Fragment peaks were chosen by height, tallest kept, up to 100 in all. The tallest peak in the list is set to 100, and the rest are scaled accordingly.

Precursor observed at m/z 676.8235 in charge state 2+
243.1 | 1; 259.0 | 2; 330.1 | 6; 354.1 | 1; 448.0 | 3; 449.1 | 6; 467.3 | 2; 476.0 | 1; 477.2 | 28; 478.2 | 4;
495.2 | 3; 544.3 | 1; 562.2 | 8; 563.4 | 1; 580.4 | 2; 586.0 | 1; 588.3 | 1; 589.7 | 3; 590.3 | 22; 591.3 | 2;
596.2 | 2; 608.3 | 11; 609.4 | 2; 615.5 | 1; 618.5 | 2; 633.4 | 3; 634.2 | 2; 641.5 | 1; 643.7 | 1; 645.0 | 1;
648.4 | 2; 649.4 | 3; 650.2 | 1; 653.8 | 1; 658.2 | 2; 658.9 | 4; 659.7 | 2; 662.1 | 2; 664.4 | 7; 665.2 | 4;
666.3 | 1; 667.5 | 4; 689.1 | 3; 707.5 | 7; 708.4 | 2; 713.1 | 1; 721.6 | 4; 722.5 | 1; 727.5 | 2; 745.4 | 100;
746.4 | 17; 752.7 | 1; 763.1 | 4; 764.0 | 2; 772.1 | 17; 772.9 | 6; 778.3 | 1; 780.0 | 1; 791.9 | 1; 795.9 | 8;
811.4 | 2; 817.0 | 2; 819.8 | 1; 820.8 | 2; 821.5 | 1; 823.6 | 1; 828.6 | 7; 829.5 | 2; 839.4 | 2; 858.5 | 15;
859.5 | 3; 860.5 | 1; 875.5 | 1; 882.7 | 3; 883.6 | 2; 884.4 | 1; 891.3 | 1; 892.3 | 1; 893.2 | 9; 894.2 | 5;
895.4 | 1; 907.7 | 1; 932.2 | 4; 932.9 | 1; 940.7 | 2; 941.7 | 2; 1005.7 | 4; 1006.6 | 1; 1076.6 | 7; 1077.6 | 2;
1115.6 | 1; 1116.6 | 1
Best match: EM(+15.99)AFIPGLDSEK, near certain, 99%
Elemental formula: C59H93N13O21S
Matched intensity: 54%
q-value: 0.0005
Explained peaks: y7 = 745.4; b4-H2O = 477.2; b5-H2O = 590.3; y7 isotope = 746.4; y8 = 858.5; b5 = 608.3; y10 = 1076.6; b3-H2O = 330.1; y9 = 1005.7; y4 = 478.2; y8 isotope = 859.5; b4 = 495.2; y5 = 591.3; a4 = 467.3; y6 = 648.4; y10 isotope = 1077.6; b5 isotope = 609.4; y9 isotope = 1006.6

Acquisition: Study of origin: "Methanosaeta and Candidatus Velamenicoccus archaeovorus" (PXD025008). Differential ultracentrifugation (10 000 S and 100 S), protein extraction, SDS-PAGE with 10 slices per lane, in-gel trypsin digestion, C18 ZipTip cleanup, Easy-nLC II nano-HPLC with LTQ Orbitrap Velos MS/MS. Sample conditions: run type: fraction series; organism: Methanosaeta and Candidatus Velamenicoccus archaeovorus (enrichment culture); material: cells; medium: methanogenic medium with limonene as carbon source; fraction: gel slice 10. Digestion protease: trypsin. Spectra were recorded on LTQ Orbitrap Velos using CID fragmentation. MS2 resolution: low (0.5 m/z tolerance).